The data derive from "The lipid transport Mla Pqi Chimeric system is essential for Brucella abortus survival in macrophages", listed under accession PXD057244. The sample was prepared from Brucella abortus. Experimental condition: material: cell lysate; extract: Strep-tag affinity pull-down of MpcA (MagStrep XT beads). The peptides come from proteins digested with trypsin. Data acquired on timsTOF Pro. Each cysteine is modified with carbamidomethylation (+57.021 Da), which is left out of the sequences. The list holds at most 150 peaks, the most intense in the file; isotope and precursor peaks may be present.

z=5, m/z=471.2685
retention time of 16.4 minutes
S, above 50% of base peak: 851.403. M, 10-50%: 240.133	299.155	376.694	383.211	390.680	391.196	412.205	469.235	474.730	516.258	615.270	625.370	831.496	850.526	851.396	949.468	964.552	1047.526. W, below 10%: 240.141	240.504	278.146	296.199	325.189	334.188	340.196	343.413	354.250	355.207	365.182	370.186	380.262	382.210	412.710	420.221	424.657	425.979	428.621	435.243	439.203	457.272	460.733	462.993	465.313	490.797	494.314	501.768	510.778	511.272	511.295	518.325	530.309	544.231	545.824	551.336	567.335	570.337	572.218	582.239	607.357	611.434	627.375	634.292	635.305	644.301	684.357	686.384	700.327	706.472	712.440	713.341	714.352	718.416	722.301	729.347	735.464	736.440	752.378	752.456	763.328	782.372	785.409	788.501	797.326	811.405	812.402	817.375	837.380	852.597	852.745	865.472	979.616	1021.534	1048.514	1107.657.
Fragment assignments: 457.272 -> y4+; 625.370 -> y6+ +PA; 850.526 -> y8+ +PK; 1107.657 -> y10+ +EK; 390.680 -> b6++; 851.403 -> b7+ +A; 474.730 -> b8++ +P; 1047.526 -> b9+ +V; 511.295 -> y5-NH3+; 736.440 -> y7-NH3+; 545.824 -> y10-NH3++; 634.292 -> b5-NH3+; 763.328 -> b6-NH3+; 296.199 -> internal PVV; 354.250 -> internal KPK; 382.210 -> internal PAVN; 607.357 -> internal PKPAVN
Possible sequences:
* HVEREEAPVVVEKPKPAVNPK, probability 90%
Calculated monoisotopic mass: 2351.2961 Da
Precursor error: +4.2 ppm
Share of listed intensity explained: 33%
Precursor neutral mass: 2351.306 Da